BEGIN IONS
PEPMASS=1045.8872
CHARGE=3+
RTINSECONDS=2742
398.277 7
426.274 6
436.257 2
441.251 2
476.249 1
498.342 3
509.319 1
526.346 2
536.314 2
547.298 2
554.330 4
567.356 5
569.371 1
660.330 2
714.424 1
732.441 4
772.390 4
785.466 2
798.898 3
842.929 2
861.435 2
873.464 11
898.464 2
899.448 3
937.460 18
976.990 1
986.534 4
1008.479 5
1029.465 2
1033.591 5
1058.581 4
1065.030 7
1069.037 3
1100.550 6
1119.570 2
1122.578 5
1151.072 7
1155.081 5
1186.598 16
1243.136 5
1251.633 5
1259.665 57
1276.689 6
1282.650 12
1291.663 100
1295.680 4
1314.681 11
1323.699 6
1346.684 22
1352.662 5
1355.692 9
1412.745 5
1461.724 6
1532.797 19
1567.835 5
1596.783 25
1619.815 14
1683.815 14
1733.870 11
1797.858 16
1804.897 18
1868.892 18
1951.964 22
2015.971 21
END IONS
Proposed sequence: AGLALQPIATALFANSPFTEGKPNGFLSM(+15.99)R (prob. 99%)
Modified residues: oxidation on M29
Formula: C142H223N37O41S
Theoretical neutral mass: 3134.6223 Da
Bonds covered: 17 of 29
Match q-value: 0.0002
Residues whose order the peaks leave open: G2-L5, P17-F18, G21-K22, P23-R30
Explained peaks:
1291.66,y(24)++
1259.67,y(24)-CH4SO++
1596.78,y(14)
1951.96,y(18)-CH4SO
1346.68,y(25)-H2O++
2015.97,y(18)
1532.80,y(29)++
1804.90,y(17)-CH4SO
937.46,y(8)
1868.89,y(17)
1797.86,y(16)
1186.60,y(22)++
1619.82,y(15)-CH4SO
1683.82,y(15)
1282.65,y(24)-H2O++
873.46,y(8)-CH4SO
1733.87,y(16)-CH4SO
1355.69,y(25)++
1151.07,y(21)++
1065.03,y(19)++
398.28,a(5)
426.27,b(5)
1100.55,y(20)++
1323.70,y(25)-CH4SO++
1008.48,y(18)++
1251.63,y(11)
1122.58,y(10)
567.36,internal-PIATAL
1352.66,y(12)
1243.14,y(23)++
554.33,b(6)
1058.58,y(10)-CH4SO
899.45,y(16)++
798.90,y(14)++
536.31,b(6)-H2O

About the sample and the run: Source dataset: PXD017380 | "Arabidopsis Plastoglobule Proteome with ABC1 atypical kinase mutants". Sample species: Arabidopsis thaliana. Conditions of this sample: strain: Col-0; time: 2.5 weeks growth; medium: soil, 16 hour photoperiod. Protease used: trypsin. Spectra from Q Exactive.